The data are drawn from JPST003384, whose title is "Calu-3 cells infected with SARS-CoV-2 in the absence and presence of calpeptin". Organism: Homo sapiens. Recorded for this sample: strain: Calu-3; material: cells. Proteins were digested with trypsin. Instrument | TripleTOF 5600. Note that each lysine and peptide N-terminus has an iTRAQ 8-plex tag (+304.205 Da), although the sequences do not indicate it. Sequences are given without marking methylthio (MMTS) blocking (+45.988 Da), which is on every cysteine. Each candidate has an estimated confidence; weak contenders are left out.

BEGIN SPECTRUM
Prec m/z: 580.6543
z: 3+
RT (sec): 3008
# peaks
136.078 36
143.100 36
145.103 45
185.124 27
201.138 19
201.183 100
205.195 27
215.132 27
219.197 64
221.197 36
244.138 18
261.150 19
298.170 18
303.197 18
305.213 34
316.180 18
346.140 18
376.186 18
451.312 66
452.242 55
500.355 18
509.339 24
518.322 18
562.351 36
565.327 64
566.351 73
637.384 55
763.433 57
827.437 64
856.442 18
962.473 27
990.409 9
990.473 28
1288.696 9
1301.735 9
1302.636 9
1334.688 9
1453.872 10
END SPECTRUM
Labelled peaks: 136.078 Imm-Y; 376.186 internal LFD; 451.312 y1; 452.242 b1; 565.327 b2; 566.351 y2; 637.384 y3; 827.437 b4; 990.473 b5; 1288.696 y8
Putative peptide: M[+15.9949]LFDYLADK (0.99)
Elemental formula: C66[13C]14H126N16[15N]2O22S
Calculated monoisotopic mass: 1738.9425 Da
Matched intensity: 38%
Protein match: Eukaryotic translation initiation factor 3 subunit E (EIF3E, P60228)
Organism: Homo sapiens
Precursor neutral mass: 1738.941 Da